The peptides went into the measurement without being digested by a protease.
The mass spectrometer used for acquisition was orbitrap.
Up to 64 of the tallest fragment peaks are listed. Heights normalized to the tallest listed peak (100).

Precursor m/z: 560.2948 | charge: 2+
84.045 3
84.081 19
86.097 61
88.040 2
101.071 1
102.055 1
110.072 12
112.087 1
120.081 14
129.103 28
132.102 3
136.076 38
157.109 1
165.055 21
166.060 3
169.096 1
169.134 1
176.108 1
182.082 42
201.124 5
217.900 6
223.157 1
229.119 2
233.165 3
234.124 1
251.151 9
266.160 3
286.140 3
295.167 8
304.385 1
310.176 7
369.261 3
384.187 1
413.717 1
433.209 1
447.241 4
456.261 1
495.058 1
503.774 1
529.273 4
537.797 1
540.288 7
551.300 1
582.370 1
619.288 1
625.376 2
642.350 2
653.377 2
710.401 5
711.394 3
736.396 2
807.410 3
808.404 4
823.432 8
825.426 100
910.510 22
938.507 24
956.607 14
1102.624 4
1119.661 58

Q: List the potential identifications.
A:
1. [Gln->pyro-Glu]-QGKSRLGDLY | near certain

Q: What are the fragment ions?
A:
* 825.43 = b8
* 86.10 = imm L/I
* 182.08 = y1
* 136.08 = imm Y
* 938.51 = b9
* 910.51 = a9
* 84.08 = imm K-NH3
* 295.17 = y2
* 823.43 = y7
* 540.29 = b5
* 710.40 = b7
* 201.12 = DL-CO internal
* 808.40 = b8-NH3
* 807.41 = b8-H2O
* 84.05 = a1
* 286.14 = LGD internal
* 625.38 = a6
* 653.38 = b6
* 736.40 = y6
* 88.04 = imm D
* 229.12 = DL internal
* 384.19 = b4
* 112.09 = imm R-NH3
* 101.07 = imm Q

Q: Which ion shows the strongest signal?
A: The ion b8 accounts for m/z 825.426: the first 8 residues (QGKSRLGD), charge 1+.

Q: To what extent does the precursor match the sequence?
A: Taking 560.2933 as the calculated m/z, the error equals +2.7 ppm.

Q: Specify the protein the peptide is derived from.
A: Vimentin (VIM, P08670), residues 141 to 150.